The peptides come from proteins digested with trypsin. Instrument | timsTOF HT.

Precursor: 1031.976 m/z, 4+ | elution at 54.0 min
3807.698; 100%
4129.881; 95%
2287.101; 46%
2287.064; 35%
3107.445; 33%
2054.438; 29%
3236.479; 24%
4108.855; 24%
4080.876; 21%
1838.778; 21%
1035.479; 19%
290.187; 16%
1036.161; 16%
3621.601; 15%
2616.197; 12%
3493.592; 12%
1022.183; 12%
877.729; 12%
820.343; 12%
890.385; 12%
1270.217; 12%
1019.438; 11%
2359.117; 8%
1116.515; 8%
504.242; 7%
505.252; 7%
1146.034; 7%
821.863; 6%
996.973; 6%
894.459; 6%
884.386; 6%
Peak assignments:
- 2287.101: y21+
- 1036.161: y29+++
- 3621.601: y33+
- 3807.698: y35+
- 504.242: b4+
- 890.385: b7+
- 1019.438: b8+
- 820.343: b13++
- 884.386: b15++
- 1838.778: b16+
- 290.187: a2+
Matches:
#1 [+57.0215]-FLGEEEQEPEHQEGAAPAEPTDSEHLTEHPTLEGAQK (prob. 0.25)
#2 FLGE[+57.0215]EEQEPEHQEGAAPAEPTDSEHLTEHPTLEGAQK (prob. 0.10)
These differ only in where the modification sits.
Precursor neutral mass: 4123.875 Da